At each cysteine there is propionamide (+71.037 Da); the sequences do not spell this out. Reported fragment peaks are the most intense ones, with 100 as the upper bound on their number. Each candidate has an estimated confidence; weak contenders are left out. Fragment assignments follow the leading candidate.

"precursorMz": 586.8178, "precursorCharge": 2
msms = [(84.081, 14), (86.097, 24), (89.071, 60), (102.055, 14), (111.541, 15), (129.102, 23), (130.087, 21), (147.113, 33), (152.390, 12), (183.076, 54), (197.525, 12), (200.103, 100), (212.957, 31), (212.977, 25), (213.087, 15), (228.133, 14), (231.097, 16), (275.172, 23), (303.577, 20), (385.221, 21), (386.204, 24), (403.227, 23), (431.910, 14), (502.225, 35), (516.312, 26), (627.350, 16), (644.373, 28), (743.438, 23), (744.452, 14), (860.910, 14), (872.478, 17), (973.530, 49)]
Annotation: y1 147.113 | y2 275.172 | y3 403.227 | y4 516.312 | y5 644.373 | y6 743.438 | y7 872.478 | y8 973.530 | b2 200.103 | y1-H2O 129.102 | y1-NH3 130.087 | y3-H2O 385.221 | y3-NH3 386.204 | y5-NH3 627.350 | b2-NH3 183.076 | internal-TE-H2O 213.087 | internal-VQ 228.133 | internal-TE 231.097 | imm(K-NH3) 84.081 | imm(L/I) 86.097 | imm(E) 102.055
Sequence: AQTEVQIQQK
How sure: 0.99
Modified residues: none; Theoretical neutral mass: 1171.6197 Da; Taxon: Bos taurus

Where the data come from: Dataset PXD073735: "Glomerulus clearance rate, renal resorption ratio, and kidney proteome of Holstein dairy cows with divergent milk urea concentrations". Species of origin: Bos taurus. The peptides come from proteins digested with trypsin. Acquisition instrument: Q Exactive HF.